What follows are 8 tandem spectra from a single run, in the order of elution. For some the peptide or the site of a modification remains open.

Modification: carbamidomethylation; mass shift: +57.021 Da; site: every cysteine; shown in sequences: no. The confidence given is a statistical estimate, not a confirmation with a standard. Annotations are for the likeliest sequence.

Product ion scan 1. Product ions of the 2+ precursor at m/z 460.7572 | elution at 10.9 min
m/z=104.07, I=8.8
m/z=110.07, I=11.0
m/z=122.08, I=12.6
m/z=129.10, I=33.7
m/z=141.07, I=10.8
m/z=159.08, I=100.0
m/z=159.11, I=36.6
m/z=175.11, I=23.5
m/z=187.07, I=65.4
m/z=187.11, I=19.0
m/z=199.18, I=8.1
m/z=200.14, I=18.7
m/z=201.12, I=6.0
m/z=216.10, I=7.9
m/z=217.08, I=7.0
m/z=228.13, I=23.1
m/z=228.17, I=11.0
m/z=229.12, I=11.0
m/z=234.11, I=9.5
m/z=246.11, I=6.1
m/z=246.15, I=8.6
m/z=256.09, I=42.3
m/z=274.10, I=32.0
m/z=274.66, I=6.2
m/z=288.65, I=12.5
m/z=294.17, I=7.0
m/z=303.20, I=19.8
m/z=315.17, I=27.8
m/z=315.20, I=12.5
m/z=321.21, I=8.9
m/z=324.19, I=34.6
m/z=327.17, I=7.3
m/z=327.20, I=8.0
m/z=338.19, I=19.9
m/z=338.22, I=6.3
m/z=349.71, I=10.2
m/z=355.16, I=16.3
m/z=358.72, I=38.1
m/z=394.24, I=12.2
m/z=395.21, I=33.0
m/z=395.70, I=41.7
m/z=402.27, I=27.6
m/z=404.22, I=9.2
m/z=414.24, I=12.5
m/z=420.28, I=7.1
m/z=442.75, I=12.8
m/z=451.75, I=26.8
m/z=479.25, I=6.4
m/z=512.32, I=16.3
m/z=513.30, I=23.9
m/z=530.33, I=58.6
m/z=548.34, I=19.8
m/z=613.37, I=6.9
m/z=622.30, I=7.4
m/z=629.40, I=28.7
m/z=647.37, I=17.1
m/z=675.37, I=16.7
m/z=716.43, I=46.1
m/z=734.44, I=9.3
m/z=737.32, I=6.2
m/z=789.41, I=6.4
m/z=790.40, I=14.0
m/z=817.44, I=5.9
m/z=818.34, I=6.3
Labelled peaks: y2 +NL (246.15), b2 +HR (294.17), b4 +QG (479.25), b5^2+ +P (288.65), b6 +V (675.37), b6^2+ (338.19), b7 +N (789.41), b7^2+ (395.21), y2-H2O (228.13), y2-NH3 (229.12), y3-H2O (327.20), b3-H2O (404.22), a6 (647.37), p-H2O^2+ (451.75), imm(H) (110.07)
Leading candidate: HRQGPVNL
Confidence: 0.75
Close rivals: none of these - 0.25

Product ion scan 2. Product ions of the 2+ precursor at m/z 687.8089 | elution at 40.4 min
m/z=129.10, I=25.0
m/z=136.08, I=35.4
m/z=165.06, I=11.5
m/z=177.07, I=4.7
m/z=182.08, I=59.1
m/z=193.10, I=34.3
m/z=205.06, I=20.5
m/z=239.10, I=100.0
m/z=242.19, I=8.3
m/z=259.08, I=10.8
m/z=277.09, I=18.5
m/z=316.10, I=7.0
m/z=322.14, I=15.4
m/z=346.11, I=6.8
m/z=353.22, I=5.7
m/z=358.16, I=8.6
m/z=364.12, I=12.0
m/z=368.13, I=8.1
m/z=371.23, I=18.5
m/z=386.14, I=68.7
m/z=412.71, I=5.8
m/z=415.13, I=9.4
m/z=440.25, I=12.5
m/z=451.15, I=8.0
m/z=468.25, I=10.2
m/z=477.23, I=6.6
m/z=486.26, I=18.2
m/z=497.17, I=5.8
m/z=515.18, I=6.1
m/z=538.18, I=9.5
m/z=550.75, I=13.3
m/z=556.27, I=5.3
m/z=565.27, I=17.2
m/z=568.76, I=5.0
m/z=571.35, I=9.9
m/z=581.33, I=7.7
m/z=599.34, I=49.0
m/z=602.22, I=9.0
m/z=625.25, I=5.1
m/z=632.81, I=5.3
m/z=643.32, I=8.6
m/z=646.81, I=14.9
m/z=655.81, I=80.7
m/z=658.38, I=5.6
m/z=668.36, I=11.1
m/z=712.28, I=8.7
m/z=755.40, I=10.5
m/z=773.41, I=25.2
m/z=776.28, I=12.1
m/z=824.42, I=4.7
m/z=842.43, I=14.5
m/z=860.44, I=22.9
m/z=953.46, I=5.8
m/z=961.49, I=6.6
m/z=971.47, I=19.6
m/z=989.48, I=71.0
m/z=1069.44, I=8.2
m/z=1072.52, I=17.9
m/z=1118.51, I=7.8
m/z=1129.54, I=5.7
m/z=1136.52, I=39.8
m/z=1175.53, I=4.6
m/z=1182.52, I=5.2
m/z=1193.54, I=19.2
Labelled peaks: y1 +Y (182.08), y2 +G (239.10), y3 +M(ox) (386.14), y4 +E (515.18), y5 +S (602.22), y7 +SS (776.28), b2 +KL (242.19), b3 +E (371.23), b4 +N(deam) (486.26), b5 +L (599.34), b7 +SS (773.41), b8 +S (860.44), b9 +E (989.48), b10 +M(ox) (1136.52), b10^2+ (568.76), b11 +G (1193.54), y3-CH4SO (322.14), y3-H2O (368.13), y4-H2O (497.17), y6-CH4SO (625.25), y7-CH4SO (712.28), y10-CH4SO (1069.44), y11-CH4SO (1182.52), b3-H2O (353.22), b4-H2O (468.25), b5-H2O (581.33), b6-H2O (668.36), b7-H2O (755.40), b8-H2O (842.43), b9-H2O (971.47), b10-CH4SO (1072.52), b10-H2O (1118.51), b11-CH4SO (1129.54), b11-H2O (1175.53), a5 (571.35), a9 (961.49), p-CH4SO^2+ (655.81), int M(ox)G-CO (177.07), int M(ox)G (205.06), int EM(ox)-H2O (259.08), int EM(ox) (277.09), int SEM(ox)-H2O (346.11), int LEN(deam) (358.16), int SEM(ox) (364.12), int SSEM(ox) (451.15), imm(Y) (136.08)
Leading candidate: KLEN(deam)LSSSEM(ox)GY
Confidence: 0.99
Explained intensity: 82%
Bonds covered: 9 of 11
Source protein: Lysosomal alpha-glucosidase (GAA, P10253)

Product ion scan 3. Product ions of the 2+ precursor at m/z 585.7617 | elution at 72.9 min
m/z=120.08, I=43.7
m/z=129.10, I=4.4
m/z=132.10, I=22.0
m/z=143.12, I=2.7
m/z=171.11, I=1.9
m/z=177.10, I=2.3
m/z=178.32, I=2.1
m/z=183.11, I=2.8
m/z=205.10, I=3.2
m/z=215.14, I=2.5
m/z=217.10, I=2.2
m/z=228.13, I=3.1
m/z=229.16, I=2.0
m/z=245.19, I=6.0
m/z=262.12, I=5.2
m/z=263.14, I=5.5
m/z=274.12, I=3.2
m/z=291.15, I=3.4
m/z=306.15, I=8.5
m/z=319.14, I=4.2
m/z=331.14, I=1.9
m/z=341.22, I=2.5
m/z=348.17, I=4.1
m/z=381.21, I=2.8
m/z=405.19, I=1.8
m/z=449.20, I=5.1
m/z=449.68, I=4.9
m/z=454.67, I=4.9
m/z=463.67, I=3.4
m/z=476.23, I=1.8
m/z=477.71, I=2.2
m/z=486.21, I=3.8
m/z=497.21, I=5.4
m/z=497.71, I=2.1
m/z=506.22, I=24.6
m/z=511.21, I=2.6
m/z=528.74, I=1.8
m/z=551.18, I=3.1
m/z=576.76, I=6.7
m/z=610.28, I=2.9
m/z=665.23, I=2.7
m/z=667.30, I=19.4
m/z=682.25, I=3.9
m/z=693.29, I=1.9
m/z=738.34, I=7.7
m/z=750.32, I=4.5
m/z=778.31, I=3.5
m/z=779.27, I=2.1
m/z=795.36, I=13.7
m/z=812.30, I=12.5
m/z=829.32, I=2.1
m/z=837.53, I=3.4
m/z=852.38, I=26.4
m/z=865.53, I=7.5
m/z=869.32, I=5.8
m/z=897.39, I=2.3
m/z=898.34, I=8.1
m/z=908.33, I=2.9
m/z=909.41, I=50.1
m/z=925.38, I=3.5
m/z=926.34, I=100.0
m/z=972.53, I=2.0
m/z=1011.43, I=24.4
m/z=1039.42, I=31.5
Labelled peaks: y1 +L (132.10), y2 +I (245.19), y7 (610.28), y8 +G (667.30), y9 +A (738.34), y10 +G (795.36), y11 +G (852.38), y12 +G (909.41), b3 +GGF (262.12), b4 +G (319.14), b11 (812.30), b12 +G (869.32), b13 +G (926.34), b14 +I (1039.42), y4-H2O (341.22), b7-H2O (486.21), b13-H2O (908.33), a4 (291.15), a13 (898.34), a14 (1011.43), p-H2O^2+ (576.76), int GI-CO (143.12), int GI (171.11), int GF-CO (177.10), int GF (205.10), int GGI (228.13), imm(F) (120.08)
Leading candidate: GGFGGGAGGGDGGIL + a sodium ion in place of a proton (+21.982 Da) (site open)
Confidence: 0.90
Source protein: Keratin, type I cytoskeletal 9 (KRT9, P35527)

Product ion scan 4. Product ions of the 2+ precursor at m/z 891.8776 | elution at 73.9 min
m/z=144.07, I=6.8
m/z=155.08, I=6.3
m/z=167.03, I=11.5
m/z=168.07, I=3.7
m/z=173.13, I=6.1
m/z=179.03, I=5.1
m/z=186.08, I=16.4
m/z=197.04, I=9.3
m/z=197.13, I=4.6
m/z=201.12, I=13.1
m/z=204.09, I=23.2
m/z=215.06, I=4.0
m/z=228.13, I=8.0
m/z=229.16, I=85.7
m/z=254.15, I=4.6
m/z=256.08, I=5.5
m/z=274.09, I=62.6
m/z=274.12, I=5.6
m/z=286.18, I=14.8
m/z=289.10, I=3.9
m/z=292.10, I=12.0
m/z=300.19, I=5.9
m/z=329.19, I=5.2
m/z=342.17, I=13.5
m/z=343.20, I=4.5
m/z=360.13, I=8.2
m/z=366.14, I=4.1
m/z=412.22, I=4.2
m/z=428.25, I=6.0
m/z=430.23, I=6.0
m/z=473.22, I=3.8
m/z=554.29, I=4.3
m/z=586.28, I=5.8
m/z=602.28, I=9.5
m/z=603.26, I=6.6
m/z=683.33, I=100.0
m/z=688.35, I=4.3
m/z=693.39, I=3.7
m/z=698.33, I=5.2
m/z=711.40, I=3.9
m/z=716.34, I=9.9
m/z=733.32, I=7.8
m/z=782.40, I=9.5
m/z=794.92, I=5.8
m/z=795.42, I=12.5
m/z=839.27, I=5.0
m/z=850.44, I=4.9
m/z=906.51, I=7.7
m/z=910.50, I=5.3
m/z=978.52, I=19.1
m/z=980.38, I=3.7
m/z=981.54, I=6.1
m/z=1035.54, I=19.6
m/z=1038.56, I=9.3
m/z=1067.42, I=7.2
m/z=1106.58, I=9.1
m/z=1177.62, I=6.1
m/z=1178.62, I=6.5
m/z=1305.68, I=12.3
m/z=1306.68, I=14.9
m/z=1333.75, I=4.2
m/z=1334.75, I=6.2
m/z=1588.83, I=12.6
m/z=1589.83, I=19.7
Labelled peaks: y2 +PL (229.16), y3 +G (286.18), y4 +G (343.20), y5 +S (430.23), y7 +GD (602.28), y8 +M (733.32), y10 +SC (980.38), y11 +S (1067.42), b2 +IC (274.12), b5 +AGA (473.22), b8 +SGV (716.34), y5-H2O (412.22), b8-H2O (698.33), a8 (688.35), int CAG (289.10), int CAGA (360.13)
Leading candidate: ICAGASGVSSCMGDSGGPL
Confidence: 0.99
Explained intensity: 25%
Bonds covered: 10 of 18

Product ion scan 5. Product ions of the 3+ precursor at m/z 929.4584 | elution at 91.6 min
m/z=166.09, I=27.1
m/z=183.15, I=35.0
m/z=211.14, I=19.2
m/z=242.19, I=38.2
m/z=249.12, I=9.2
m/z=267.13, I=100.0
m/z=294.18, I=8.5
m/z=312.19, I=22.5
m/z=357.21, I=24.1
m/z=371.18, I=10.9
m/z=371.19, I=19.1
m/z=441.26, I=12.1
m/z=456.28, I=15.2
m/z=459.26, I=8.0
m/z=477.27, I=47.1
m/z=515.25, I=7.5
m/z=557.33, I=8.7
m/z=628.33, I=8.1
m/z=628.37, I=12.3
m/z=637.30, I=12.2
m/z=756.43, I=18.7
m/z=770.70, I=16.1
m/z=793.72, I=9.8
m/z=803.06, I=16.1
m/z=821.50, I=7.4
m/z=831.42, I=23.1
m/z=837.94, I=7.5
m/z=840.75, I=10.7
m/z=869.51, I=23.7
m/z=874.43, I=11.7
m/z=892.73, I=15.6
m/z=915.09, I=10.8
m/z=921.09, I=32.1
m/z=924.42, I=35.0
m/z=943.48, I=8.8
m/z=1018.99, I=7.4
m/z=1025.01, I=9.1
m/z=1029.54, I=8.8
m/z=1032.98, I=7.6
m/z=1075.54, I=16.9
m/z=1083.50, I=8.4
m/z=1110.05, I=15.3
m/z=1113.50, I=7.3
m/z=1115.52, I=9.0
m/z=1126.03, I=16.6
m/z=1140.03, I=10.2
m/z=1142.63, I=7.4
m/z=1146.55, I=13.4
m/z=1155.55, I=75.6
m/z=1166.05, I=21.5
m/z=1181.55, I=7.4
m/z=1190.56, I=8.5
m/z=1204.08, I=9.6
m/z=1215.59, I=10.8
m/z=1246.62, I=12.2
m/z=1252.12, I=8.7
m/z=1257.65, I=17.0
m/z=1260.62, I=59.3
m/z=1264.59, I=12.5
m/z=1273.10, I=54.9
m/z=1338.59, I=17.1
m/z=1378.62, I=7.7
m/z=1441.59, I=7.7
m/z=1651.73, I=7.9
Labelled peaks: y1 +F (166.09), y2 +T (267.13), y4 +PI (477.27), y5 +C (637.30), y9 (1113.50), y18^2+ (1115.52), y19^2+ +T (1166.05), y20^2+ +V (1215.59), y21^2+ +N(deam) (1273.10), b2 +LK (242.19), b3 +N(deam) (357.21), b4 +V (456.28), b5 +T (557.33), b6 +A (628.37), b7 +Q (756.43), b8 +I (869.51), b9 +C (1029.54), b10 +I (1142.63), b11 +D (1257.65), b16^2+ (943.48), b17^2+ +Y (1025.01), b18^2+ +T (1075.54), b19^2+ +C (1155.55), b20^2+ +P (1204.08), b21^2+ +I (1260.62), y2-H2O (249.12), y4-H2O (459.26), y21-NH3^2+ (1264.59), b19-H2O^2+ (1146.55), b21-NH3^2+ (1252.12), int PI-CO (183.15), int PI (211.14), int PIT-H2O (294.18), int PIT (312.19), int CPI (371.18)
Leading candidate: LKN(deam)VTAQICIDKKCPDYTCPITF
Confidence: 0.99
Explained intensity: 68%
Bonds covered: 18 of 22
Source protein: Collagen alpha-1(VI) chain (COL6A1, P12109)

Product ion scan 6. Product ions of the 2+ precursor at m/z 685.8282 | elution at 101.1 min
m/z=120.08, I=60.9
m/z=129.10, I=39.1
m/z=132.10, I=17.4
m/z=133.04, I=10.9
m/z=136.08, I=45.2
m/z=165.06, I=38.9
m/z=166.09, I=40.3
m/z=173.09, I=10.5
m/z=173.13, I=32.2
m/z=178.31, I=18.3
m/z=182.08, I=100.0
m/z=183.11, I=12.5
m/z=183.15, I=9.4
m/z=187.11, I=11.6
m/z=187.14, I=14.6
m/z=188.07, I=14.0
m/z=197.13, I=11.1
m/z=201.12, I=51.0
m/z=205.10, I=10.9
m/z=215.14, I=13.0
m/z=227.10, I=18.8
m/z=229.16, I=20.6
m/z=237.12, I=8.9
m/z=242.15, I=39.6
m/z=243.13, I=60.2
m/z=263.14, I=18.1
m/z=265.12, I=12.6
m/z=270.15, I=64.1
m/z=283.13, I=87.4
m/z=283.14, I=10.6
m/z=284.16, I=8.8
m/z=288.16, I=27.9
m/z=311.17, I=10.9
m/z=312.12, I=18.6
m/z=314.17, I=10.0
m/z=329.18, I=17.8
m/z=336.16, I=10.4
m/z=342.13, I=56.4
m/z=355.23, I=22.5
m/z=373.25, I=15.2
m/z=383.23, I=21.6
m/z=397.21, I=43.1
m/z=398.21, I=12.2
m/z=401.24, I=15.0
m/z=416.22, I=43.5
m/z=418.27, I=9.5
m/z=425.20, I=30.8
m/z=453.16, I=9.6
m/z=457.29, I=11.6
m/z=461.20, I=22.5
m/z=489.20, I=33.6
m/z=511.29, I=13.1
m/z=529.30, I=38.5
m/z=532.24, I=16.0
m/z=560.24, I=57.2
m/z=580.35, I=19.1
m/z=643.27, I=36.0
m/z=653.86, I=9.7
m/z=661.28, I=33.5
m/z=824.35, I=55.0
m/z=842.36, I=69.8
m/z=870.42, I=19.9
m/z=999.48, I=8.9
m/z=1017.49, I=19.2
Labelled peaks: y1 +Y (182.08), y2 +T (283.13), y7 (842.36), b2 +IS (201.12), b3 +S (288.16), b4 +L (401.24), b5 +Q (529.30), b8 +PED (870.42), b9 +F (1017.49), y2-H2O (265.12), y3-H2O (336.16), y7-H2O (824.35), b2-H2O (183.11), b3-H2O (270.15), b4-H2O (383.23), b5-H2O (511.29), b9-H2O (999.48), a2 (173.13), a4 (373.25), int AT (173.09), int PE (227.10), int LQ (242.15), int SLQ-H2O (311.17), int SLQ (329.18), int PED (342.13), int SSLQ (416.22), int PEDF (489.20), int PEDFA (560.24), int PEDFAT (661.28), imm(F) (120.08), imm(Y) (136.08)
Leading candidate: ISSLQPEDFATY
Confidence: 0.99
Explained intensity: 63%
Bonds covered: 8 of 11

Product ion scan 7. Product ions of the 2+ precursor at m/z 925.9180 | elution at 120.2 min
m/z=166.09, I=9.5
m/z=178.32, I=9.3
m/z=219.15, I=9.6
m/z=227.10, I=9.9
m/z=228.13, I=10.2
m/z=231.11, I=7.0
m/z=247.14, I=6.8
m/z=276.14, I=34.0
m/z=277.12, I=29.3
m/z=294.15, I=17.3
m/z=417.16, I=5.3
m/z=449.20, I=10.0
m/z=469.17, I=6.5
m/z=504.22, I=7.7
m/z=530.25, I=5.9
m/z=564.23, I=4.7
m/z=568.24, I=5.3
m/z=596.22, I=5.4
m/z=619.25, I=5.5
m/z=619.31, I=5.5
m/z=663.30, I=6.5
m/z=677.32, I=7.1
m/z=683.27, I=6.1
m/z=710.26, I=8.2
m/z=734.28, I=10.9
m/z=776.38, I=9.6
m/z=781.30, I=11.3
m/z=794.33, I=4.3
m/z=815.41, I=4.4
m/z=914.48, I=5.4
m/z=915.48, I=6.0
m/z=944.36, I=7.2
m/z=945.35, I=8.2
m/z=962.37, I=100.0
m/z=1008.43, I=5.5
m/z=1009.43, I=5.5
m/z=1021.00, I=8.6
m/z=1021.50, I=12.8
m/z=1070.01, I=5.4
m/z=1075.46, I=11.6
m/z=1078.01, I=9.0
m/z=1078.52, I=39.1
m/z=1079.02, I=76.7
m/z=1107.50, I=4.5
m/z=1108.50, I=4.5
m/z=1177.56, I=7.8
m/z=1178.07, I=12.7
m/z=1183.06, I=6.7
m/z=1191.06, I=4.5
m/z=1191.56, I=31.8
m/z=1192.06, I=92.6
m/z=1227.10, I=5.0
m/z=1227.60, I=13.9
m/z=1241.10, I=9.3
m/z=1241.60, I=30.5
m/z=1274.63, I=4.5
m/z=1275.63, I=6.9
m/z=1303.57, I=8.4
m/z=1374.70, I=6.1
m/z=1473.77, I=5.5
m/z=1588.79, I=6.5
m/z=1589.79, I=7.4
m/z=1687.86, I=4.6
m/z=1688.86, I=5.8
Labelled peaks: y4 (504.22), y5 +D (619.25), y6 +N(deam) (734.28), y8 +PM (962.37), y9 +I (1075.46), y11 +DL (1303.57), b2 +VF (247.14), b4 +SD (449.20), b6 +VD (663.30), b7 +L (776.38), y8-H2O (944.36), y8-NH3 (945.35), y14-NH3^2+ (794.33), a2 (219.15), int SDVD (417.16), int PMN(deam)DH (596.22), int PMN(deam)DHN (710.26)
Leading candidate: VFSDVDLIPMN(deam)DHNAY
Confidence: 0.98
Explained intensity: 26%
Bonds covered: 9 of 15
Source protein: Beta-1,4-galactosyltransferase 1 (B4GALT1, P15291)

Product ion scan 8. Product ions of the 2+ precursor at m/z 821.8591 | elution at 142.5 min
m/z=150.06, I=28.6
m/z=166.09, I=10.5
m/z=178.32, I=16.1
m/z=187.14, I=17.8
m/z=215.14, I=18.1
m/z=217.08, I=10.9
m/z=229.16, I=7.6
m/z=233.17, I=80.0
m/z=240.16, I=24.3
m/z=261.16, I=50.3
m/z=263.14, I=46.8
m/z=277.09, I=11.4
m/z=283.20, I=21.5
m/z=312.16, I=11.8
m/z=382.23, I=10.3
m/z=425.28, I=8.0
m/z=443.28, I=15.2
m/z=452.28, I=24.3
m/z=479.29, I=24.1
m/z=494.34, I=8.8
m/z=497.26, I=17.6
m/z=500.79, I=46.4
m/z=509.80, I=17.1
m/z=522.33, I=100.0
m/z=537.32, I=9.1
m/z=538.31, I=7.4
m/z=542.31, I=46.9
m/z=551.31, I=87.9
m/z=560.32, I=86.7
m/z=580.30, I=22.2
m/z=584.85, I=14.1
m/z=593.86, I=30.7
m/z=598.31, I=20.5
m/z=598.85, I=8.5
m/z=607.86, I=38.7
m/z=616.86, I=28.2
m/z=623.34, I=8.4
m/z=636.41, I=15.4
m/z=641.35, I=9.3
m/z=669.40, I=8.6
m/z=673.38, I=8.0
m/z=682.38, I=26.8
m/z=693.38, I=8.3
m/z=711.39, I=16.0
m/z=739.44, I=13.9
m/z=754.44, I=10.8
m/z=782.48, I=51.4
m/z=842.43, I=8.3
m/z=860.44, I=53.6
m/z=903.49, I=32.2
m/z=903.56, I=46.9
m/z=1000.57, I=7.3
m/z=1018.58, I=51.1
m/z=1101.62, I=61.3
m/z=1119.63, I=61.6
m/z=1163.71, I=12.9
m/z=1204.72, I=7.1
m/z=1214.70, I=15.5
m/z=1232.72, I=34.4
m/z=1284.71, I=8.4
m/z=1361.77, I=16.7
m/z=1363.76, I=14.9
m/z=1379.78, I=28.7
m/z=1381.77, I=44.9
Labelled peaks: nothing assigned
Leading candidate: unidentified

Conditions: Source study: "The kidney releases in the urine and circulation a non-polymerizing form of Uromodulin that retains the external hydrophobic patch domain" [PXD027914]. organism=Homo sapiens. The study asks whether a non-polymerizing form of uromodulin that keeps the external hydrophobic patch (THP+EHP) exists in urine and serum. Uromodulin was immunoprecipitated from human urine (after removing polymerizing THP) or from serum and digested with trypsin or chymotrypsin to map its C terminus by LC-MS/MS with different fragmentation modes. Recorded for this sample: method: Orbitrap Fusion Lumos, chymotrypsin digest, EThcD. Proteins were proteolysed with chymotrypsin. Fragmentation was done with HCD.